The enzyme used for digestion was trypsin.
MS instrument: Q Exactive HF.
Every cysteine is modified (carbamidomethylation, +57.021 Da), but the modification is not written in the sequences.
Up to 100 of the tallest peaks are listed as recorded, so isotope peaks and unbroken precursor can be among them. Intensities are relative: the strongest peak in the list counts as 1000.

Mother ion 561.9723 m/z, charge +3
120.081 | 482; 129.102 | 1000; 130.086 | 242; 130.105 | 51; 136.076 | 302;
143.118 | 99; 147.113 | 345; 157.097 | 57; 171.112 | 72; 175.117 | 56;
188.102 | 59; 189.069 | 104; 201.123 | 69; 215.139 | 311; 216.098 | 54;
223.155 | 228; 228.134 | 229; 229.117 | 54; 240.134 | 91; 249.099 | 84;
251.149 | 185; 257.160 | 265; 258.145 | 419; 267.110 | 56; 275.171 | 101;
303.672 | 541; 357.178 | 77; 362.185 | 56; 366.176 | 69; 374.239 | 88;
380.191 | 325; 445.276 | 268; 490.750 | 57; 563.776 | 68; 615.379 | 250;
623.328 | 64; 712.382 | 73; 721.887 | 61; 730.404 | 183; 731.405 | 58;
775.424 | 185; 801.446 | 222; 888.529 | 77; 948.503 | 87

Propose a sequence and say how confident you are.
LEHIDKFADGIAVQK [0.99]

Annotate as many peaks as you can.
129.102: y1-18, 120.081: F immonium, 258.145: y2-17, 147.113: y1, 380.191: b3, 215.139: a2, 445.276: y4, 257.160: y2-18, 615.379: y6, 130.086: y1-17, 228.134: VQ internal, 223.155: HI-28 internal, 801.446: y8, 251.149: HI internal, 730.404: y7, 275.171: y2, 143.118: GI-28 internal, 374.239: y3, 948.503: y9, 249.099: EH-18 internal, 357.178: ADGI internal, 712.382: y13-18^2+, 171.112: GI internal, 201.123: ID-28 internal, 366.176: HID internal, 563.776: b10^2+, 731.405: y7 isotope, 362.185: b3-18, 267.110: EH internal, 229.117: ID internal, 130.105: y1-18 isotope

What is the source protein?
L-threonine dehydratase (ilvA, A0AAX1K1M0), residues 228 to 242.

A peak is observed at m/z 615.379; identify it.
m/z 615.379, ion y6, the last 6 residues (GIAVQK), charge 1+.